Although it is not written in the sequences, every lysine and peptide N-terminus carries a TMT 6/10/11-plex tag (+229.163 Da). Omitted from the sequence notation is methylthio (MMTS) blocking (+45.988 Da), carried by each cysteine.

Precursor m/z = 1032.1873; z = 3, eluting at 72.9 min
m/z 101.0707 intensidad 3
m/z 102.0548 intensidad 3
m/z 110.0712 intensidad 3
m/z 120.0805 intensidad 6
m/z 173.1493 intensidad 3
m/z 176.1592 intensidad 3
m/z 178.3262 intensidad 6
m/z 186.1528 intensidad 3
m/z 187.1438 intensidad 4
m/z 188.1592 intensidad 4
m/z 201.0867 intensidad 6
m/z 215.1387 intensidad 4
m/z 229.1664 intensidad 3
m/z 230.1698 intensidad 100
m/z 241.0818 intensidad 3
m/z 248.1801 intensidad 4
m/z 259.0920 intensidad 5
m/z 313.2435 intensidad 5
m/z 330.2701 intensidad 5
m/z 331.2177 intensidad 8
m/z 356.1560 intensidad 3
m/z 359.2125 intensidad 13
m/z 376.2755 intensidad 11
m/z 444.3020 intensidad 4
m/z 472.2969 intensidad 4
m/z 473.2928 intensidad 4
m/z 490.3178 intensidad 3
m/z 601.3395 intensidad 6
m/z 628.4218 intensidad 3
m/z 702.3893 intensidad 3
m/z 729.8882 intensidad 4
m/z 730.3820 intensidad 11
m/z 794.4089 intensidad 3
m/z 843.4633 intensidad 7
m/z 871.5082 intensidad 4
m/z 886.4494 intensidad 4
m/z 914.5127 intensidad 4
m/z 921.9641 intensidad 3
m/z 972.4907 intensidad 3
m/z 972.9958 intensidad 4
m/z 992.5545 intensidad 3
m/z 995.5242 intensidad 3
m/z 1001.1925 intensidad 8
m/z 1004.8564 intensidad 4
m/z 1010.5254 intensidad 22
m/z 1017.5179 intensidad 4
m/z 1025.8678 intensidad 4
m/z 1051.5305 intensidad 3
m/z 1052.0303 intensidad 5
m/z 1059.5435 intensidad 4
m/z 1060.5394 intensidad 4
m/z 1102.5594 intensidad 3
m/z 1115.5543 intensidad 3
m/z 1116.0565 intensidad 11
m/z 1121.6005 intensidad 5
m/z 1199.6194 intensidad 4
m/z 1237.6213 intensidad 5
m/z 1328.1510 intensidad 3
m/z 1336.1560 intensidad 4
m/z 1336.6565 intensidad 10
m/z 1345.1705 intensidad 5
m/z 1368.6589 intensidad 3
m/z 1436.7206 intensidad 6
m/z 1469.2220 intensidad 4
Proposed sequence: ELEEISERLEEAGGATSAQVEM(+15.99)NK [high]
Calculated mass: 3093.5542 Da; Share of listed intensity explained: 51%; Order not shown by the fragments: S6-E7, R8-G14, S17-A18, V20-M22
Interpreted peaks:
y1: 376.2755
y2: 490.3178
b1: 359.2125
b2: 472.2969
b3: 601.3395
b4: 730.3820
b5: 843.4633
b7: 1059.5435
b14^2+: 886.4494
b15^2+: 921.9641
b16^2+: 972.4907
b18^2+: 1051.5305
b19^2+: 1115.5543
y2-17: 473.2928
a1: 331.2177
a2: 444.3020
a4: 702.3893
immonium Q: 101.0707
immonium E: 102.0548
cleaved tag: 230.1698
b16^2+ 13C: 972.9958
b18^2+ 13C: 1052.0303
b7 13C: 1060.5394

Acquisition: Species of origin: Mus musculus. Sample conditions: strain: C57BL/6J; material: quadriceps muscle; extract: TiO2 phosphopeptide enrichment (acetyl-lysine flow-through); sex: female; mixed groups: young, aged, aged + Corylin, pooled reference. Peptides were produced with trypsin as the protease. The mass spectrometer was Orbitrap Fusion Lumos.